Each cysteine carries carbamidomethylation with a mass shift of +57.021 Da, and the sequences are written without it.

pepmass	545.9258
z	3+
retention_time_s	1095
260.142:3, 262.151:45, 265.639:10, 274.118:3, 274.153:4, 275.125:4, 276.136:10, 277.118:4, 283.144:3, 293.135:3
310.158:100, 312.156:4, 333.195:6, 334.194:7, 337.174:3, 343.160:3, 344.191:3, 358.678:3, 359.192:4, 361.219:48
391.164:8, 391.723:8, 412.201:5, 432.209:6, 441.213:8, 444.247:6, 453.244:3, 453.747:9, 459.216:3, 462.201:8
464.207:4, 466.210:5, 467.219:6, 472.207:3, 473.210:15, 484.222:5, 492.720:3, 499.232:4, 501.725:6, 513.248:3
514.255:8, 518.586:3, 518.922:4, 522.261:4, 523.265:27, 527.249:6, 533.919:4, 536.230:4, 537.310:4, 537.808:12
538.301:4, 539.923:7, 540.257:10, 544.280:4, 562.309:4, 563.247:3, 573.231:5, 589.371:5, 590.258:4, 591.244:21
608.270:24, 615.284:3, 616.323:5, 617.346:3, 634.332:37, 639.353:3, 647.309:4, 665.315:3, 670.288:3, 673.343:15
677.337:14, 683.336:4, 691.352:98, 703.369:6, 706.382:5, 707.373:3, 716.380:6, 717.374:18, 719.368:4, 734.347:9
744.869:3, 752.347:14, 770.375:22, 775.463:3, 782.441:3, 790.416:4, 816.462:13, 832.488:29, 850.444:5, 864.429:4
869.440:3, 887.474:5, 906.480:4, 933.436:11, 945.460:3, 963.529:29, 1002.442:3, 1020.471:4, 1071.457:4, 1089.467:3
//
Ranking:
* M(ox)KDAEK(bio)GSWVSR | 0.90
Formula: C69H110N20O22S2 | Precursor error: +0.7 ppm | Bonds covered: 10 of 11 | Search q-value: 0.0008 | Residues whose order the peaks leave open: S11-R12
Fragment assignments:
- y2, 262.151
- y3, 361.219
- y4^2, 274.153
- y5, 634.332
- y6, 691.352
- y7^2, 523.265
- y11^2, 744.869
- b2, 276.136
- b3, 391.164
- b4, 462.201
- b5, 591.244
- b6^2, 473.210
- b7, 1002.442
- b7^2, 501.725
- b8, 1089.467
- y3-NH3, 344.191
- y4-NH3^2, 265.639
- y5-H2O, 616.323
- y6-H2O, 673.343
- y6-H2O^2, 337.174
- y7-H2O^2, 514.255
- b5-CH4SO, 527.249
- b5-H2O, 573.231
- b6-H2O^2, 464.207
- b7-H2O^2, 492.720
- b8-H2O, 1071.457
- b8-H2O^2, 536.230
- a5, 563.247
- p-H2O^3, 539.923
- p-NH3^3, 540.257
- internal SW, 274.118
- internal K(bio)G, 412.201
- internal EK(bio)-H2O, 466.210
- internal EK(bio), 484.222
- internal K(bio)GS, 499.232
- internal DAEK(bio), 670.288

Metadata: organism=Myxococcus xanthus. Cells with biotin 100 µM and cephalexin 35 µg/ml for 4 h; RIPA lysis, streptavidin bead enrichment, on-bead trypsin digest, C18 desalting; nanoLC C18 40 min gradient, Orbitrap Exploris 480, data-dependent acquisition. Sample conditions: material: cells; treatment: biotin 100 µM and cephalexin 35 µg/ml; time: 4 h; medium: 1% CTT liquid medium; extract: streptavidin enrichment of biotinylated proteins, on-bead tryptic digest. Enzymatic digestion was performed using trypsin. For these measurements the instrument was Orbitrap Exploris 480 and fragmentation was done by HCD.